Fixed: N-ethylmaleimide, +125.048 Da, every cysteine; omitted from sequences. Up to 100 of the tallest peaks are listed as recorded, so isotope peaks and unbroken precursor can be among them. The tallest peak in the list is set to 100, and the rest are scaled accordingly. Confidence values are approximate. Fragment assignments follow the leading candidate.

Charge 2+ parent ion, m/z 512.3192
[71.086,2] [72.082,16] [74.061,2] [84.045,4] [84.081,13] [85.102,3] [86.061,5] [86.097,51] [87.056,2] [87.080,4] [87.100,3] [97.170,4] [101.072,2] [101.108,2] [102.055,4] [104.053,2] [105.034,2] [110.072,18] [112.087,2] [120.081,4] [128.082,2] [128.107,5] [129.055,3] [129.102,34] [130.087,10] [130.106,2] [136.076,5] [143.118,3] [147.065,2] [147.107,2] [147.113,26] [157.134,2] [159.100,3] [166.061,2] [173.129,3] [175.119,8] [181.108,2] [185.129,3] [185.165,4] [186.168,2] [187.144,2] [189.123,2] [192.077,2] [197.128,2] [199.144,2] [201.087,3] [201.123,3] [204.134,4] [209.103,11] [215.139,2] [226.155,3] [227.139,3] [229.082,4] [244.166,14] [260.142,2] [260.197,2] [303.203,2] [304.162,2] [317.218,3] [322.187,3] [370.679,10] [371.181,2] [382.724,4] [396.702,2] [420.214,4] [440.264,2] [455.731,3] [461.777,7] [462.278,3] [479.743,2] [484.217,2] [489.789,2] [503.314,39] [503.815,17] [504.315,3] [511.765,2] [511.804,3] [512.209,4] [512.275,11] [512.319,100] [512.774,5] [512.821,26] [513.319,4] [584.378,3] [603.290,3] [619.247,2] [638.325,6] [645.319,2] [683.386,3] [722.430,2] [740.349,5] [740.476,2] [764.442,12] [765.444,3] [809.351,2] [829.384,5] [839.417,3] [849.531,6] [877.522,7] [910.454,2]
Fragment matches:
ion	m/z
p(2+)	512.319
L/I immonium	86.097
p-H2O(2+)	503.314
y1-H2O	129.102
p(2+) M+1	512.821
y1	147.113
p-H2O(2+) M+1	503.815
V immonium	72.082
y5(2+)	244.166
K-NH3 immonium	84.081
b7	764.442
y1-NH3	130.087
b8	877.522
a8	849.531
a1	128.107
p(2+) M+2	513.319
Q-NH3 immonium	84.045
b7(2+)	382.724
b7 M+1	765.444
y3	317.218
y6	584.378
L/I immonium M+1	87.100
p-H2O(2+) M+2	504.315
Q immonium	101.072
y2	260.197
b3	440.264
K immonium	101.108
R-NH3 immonium	112.087
y1-H2O M+1	130.106
y7	740.476
Peptide call: [+42.0106]-LQRPAVGIK
Assignment confidence: 0.85
Alternative assignments: other, 0.15
Mods: acetylation on the N-terminus | Monoisotopic mass: 1022.6237 Da | Error: +0.2 ppm | Share of listed intensity explained: 62% | Bonds covered: 6 of 8 | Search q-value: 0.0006 | Observed mass: 1022.624 Da | Order taken from the database: L1-Q2, A5-V6

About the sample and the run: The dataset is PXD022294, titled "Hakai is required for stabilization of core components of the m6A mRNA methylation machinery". The biological material was derived from Drosophila melanogaster. The sample: strain: S2R+; material: cells; genotype: control knockdown (lacZ dsRNA). The protease here was trypsin. Instrument: Q Exactive Plus (fragmentation by HCD).